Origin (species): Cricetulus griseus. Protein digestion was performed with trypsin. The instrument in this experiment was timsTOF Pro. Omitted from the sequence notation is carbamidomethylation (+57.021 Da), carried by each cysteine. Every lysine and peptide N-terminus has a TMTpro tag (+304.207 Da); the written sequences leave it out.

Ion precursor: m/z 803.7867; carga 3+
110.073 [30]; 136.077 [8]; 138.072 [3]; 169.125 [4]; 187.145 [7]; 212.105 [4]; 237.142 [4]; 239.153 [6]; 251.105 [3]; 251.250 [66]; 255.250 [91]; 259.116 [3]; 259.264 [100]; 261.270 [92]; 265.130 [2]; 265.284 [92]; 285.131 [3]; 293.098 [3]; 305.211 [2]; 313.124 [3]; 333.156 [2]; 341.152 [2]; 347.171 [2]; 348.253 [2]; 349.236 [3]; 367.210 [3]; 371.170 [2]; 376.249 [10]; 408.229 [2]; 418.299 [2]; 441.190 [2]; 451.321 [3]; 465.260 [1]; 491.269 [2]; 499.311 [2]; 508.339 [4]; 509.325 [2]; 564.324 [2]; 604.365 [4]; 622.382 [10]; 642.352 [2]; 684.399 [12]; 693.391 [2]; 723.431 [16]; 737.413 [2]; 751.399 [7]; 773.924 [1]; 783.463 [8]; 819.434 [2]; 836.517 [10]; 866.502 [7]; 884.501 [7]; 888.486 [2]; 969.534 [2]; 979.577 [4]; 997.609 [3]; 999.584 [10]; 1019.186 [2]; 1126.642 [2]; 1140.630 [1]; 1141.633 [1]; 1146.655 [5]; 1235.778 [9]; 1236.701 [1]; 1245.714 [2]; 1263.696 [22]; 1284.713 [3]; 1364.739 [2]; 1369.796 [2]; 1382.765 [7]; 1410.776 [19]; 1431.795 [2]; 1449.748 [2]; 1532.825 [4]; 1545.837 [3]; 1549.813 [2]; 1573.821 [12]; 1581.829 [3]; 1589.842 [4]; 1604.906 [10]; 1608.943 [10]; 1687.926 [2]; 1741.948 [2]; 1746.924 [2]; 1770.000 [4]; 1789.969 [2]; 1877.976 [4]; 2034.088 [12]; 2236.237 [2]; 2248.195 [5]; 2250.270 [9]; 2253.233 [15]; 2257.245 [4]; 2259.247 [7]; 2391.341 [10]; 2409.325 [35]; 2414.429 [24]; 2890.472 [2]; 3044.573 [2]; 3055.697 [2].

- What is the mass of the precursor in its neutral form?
  The value is 2408.338 Da, the product of (m/z − 1.00728) and 3.

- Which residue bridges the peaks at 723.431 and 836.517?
  The spacing of 113.086 matches leucine or isoleucine (L/I), whose residue mass is 113.084.

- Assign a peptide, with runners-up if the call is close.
  APPNVTLEHFYLTNGK
Estimated confidence: very strong, 99%

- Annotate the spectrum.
  2409.325 precursor, 110.073 immonium H, 1263.696 b9, 1410.776 b10, 723.431 y4, 2034.088 y15, 1573.821 b11, 684.399 b4, 622.382 y3, 376.249 b1, 999.584 y6, 836.517 y5, 136.077 immonium Y, 783.463 b5, 1382.765 a10, 884.501 b6, 866.502 b6-H2O, 1146.655 y7, 508.339 y2, 979.577 b7-H2O, 451.321 y1, 1545.837 a11, 997.609 b7, 1245.714 b9-H2O, 1126.642 b8, 305.211 intact tag, 642.352 y8^2, 348.253 a1

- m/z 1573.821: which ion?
  The ion b11 accounts for m/z 1573.821: the first 11 residues (APPNVTLEHFY), charge 1+.

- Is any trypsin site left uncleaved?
  No site was missed.

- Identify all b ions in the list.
  b1, b4, b5, b6, b7, b8, b9, b10 and b11.

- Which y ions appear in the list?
  y1, y2, y3, y4, y5, y6, y7, y8 and y15.